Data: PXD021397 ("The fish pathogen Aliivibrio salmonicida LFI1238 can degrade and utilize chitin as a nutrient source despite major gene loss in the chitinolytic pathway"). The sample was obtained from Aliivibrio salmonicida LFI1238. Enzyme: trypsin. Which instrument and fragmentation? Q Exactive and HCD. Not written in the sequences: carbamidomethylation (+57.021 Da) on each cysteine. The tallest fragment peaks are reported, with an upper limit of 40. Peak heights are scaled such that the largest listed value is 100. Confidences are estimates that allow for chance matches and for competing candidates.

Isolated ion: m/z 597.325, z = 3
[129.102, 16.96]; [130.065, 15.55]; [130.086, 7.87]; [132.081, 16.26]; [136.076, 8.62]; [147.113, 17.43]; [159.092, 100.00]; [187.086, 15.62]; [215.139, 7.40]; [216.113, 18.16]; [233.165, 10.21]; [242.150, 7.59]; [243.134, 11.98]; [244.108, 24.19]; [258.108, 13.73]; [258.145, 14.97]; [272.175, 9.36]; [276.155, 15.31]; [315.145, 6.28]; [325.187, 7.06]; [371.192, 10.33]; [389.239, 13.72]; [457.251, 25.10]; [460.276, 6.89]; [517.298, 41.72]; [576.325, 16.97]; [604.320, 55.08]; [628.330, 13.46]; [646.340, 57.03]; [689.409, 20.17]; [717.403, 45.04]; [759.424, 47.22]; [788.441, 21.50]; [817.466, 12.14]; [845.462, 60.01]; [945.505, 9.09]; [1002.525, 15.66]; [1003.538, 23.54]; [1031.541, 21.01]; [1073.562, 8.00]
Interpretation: RVNSFLAGWIEGALEK
Confidence: 99%
Chemical formula: C82H128N22O23; Calculated mass: 1788.9523 Da; Explained intensity: 88%; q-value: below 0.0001; Measured neutral mass: 1788.953 Da; Residues whose order the peaks leave open: R1-S4
Peak assignments: 147.113 [y1 +K] | 276.155 [y2 +E] | 389.239 [y3 +L] | 460.276 [y4 +A] | 517.298 [y5 +G] | 646.340 [y6 +E] | 759.424 [y7 +I] | 945.505 [y8 +W] | 1002.525 [y9 +G] | 1073.562 [y10 +A] | 457.251 [b4] | 604.320 [b5 +F] | 717.403 [b6 +L] | 788.441 [b7 +A] | 845.462 [b8 +G] | 1031.541 [b9 +W] | 129.102 [y1-H2O] | 130.086 [y1-NH3] | 258.145 [y2-H2O] | 628.330 [y6-H2O] | 576.325 [a5] | 689.409 [a6] | 817.466 [a8] | 215.139 [IE-CO internal] | 216.113 [GW-CO internal] | 242.150 [LAG internal] | 243.134 [IE internal] | 244.108 [GW internal] | 258.108 [EGA internal] | 315.145 [AGW internal] | 371.192 [IEGA internal] | 159.092 [Imm-W]